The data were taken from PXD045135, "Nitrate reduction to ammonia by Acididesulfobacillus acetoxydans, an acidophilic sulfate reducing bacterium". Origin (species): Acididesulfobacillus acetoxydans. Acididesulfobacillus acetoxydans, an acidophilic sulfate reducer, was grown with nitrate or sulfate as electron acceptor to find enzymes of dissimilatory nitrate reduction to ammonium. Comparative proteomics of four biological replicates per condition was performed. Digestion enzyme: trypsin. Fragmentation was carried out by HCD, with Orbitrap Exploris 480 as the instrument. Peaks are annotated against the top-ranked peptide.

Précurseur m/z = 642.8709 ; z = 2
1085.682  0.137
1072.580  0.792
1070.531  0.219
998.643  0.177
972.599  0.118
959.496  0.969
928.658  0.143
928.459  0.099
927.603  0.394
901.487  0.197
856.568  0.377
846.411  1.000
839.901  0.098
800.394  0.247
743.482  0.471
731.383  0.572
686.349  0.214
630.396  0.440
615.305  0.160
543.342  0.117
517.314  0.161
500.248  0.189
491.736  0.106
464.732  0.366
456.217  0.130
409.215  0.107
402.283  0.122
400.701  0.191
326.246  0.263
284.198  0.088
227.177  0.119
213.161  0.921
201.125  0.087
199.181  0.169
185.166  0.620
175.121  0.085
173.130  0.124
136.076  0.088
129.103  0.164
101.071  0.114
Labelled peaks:
173.13  internal SL-CO
175.12  y1
185.17  a2
199.18  internal IL-CO
201.13  internal SL
213.16  b2
227.18  internal IL
326.25  b3
731.38  y7
846.41  y8
959.50  y9
1072.58  y10
Assignment: IVILDGNSLANR
Chance of being right: 90%
Share of listed intensity explained: 51%
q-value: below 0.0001
Protein: DNA polymerase I (polA, A0A8S0WPX1)
Location: 4-15
Observed mass: 1283.727 Da
Probable second peptide in the scan: LRSEEANQAALLLDRVK (3+), giving y3 402.28, y4 517.31, y5 630.40, b6 686.35, y6 743.48, b7 800.39, y7 856.57, y8 927.60, b8 928.46, y9 998.64, b10 1070.53